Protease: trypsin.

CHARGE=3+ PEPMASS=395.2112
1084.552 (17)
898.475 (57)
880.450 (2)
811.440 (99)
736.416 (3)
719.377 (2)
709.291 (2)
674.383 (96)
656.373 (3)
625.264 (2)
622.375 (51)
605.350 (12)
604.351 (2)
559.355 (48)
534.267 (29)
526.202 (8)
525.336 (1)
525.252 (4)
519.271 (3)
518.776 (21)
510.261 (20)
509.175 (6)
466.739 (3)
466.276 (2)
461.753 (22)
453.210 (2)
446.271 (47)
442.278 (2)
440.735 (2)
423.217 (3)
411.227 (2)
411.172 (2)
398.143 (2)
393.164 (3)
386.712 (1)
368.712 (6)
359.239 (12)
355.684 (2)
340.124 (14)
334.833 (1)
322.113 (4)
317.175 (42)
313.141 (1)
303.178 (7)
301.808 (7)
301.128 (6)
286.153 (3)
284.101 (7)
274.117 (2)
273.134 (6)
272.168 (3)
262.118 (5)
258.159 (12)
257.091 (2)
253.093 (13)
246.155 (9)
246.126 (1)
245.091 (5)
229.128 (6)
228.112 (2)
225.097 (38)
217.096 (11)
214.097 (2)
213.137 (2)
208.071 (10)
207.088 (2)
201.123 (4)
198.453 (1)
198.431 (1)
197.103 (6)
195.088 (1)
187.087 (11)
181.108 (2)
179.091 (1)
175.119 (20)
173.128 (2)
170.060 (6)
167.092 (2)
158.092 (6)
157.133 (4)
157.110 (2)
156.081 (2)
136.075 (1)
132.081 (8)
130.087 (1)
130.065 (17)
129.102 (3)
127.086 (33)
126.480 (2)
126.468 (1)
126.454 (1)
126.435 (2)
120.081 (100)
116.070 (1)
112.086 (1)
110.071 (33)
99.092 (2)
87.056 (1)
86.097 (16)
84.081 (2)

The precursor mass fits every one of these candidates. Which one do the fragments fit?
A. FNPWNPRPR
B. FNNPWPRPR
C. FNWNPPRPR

Option C.

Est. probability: 0.90
Interpreted peaks: imm F = 120.081, y(5)+ = 622.375, y(7)++ = 461.753, y(8)++ = 518.776, y(8)-NH3++ = 510.261, y(1)+ = 175.119, y(5)-NH3+ = 605.350, y(5)-NH3++ = 303.178, y(6)++ = 368.712, y(1)-NH3+ = 158.092, b(2)-NH3+ = 245.091, b(2)+ = 262.118, y(6)+ = 736.416, y(2)+ = 272.168, imm R-NH3 = 112.086, imm N = 87.056